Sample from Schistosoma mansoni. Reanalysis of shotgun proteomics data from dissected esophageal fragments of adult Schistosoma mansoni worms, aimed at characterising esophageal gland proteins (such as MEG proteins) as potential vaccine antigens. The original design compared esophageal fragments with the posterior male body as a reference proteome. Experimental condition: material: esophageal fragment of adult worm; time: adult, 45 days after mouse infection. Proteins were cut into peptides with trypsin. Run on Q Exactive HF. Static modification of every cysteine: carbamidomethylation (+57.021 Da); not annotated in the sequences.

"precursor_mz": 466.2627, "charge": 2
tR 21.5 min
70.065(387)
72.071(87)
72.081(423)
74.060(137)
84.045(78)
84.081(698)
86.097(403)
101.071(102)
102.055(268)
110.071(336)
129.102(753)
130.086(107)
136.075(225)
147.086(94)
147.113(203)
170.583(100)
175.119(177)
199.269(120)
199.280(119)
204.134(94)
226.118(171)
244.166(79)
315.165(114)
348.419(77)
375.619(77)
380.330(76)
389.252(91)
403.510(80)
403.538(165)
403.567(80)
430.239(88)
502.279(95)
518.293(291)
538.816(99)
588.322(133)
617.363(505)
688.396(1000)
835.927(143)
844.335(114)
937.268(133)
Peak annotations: 175.119 -> y1 +R, 389.252 -> y3 +TL, 518.293 -> y4 +E, 617.363 -> y5 +V, 688.396 -> y6 +A, 315.165 -> b3 +DKA, 226.118 -> b2-H2O, 72.081 -> immonium V, 74.060 -> immonium T, 84.045 -> immonium E-H2O, 84.081 -> immonium K-NH3, 86.097 -> immonium L/I, 102.055 -> immonium E
Best match: DKAVETLR (prob. 99%)
Theoretical neutral mass: 930.5134 Da | Error: -2.8 ppm | Bond coverage: 5 of 7 | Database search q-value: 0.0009 | From protein: Serine/threonine protein phosphatase 2a regulatory subunit A, putative (G4LUR0) | Location: 106-113 | Protein's organism: Schistosoma mansoni | Precursor neutral mass: 930.511 Da | Residues whose order the peaks leave open: D1-K2, T6-L7